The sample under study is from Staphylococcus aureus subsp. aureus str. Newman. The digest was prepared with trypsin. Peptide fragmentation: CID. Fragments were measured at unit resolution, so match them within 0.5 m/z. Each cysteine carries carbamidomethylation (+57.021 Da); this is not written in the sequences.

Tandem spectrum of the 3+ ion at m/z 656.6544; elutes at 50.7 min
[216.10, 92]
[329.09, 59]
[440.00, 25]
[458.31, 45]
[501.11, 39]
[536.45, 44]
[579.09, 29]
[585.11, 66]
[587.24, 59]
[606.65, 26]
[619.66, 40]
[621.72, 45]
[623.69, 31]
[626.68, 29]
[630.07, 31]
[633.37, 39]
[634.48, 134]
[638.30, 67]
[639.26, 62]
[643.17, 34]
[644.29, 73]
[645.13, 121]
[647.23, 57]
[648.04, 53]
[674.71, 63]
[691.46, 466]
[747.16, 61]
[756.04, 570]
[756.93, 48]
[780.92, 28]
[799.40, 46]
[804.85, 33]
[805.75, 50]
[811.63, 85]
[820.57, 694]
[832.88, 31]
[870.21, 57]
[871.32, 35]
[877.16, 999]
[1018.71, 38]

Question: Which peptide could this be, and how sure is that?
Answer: SQIEEGGPVTVTHPEMTR, 99%

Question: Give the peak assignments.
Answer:
877.16 y16²⁺
820.57 y15²⁺
756.04 y14²⁺
691.46 y13²⁺
634.48 y11²⁺
216.10 b2
811.63 y15-H2O²⁺
644.29 b6
329.09 b3
587.24 b5
458.31 b4
633.37 y5

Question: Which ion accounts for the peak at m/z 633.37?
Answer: m/z 633.37 corresponds to y5, i.e. the last 5 residues (PEMTR), charge 1+.

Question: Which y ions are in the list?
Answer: y5, y11, y13, y14, y15 and y16.

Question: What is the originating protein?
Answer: Polysaccharide biosynthesis protein CapD (capD, A0A0H3KA15), residues 466 to 483.